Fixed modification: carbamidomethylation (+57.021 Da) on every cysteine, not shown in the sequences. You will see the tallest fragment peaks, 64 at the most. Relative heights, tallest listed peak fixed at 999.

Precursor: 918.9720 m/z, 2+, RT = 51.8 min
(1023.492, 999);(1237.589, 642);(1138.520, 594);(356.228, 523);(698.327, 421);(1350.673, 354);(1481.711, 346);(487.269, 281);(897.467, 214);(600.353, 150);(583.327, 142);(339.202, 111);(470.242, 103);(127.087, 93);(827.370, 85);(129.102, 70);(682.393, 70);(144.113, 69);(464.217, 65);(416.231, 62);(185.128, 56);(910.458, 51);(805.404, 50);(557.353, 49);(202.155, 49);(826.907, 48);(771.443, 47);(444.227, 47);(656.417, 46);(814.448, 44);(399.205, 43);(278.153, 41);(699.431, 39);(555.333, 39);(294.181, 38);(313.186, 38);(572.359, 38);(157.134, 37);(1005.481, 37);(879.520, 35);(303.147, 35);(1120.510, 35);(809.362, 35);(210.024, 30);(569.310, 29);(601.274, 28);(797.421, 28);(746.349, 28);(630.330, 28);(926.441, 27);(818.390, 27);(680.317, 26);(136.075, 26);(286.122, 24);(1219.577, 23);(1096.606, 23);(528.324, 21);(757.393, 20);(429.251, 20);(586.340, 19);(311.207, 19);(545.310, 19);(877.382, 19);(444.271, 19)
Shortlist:
- ALK[Carbamyl]MIVDPVEPHGEMK [0.90]
Mods: carbamylation on K3
Calculated mass: 1835.9274 Da
Backbone bonds with an ion: 12 of 15
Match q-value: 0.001
Protein's organism: Homo sapiens
Order not fixed by the main ion series: A1-L2, G13-E14, M15-K16
Marked peaks: 1023.492 (y9), 1237.589 (y11), 1138.520 (y10), 356.228 (b3), 698.327 (y6), 1350.673 (y12), 1481.711 (y13), 487.269 (b4), 600.353 (b5), 583.327 (b5-NH3), 339.202 (b3-NH3), 470.242 (b4-NH3), 827.370 (y7), 129.102 (y1-H2O), 682.393 (b6-NH3), 464.217 (y4), 416.231 (LK[Carbamyl]M internal), 185.128 (b2), 910.458 (precursor-NH3++), 826.907 (y14++), 814.448 (b7), 278.153 (y2), 572.359 (a5), 157.134 (a2), 1005.481 (y9-H2O), 303.147 (K[Carbamyl]M internal), 1120.510 (y10-H2O), 809.362 (y7-H2O), 601.274 (y5), 797.421 (b7-NH3), 926.441 (y8), 818.390 (y14-NH3++), 680.317 (y6-H2O), 1219.577 (y11-H2O)

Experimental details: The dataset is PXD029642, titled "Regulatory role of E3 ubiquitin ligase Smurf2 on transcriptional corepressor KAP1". Biological source: Homo sapiens. Sample details: strain: HEK293T; material: cells; genotype: FLAG-KAP1 overexpression. Digest: trypsin. Instrument: Q Exactive; fragmentation: HCD.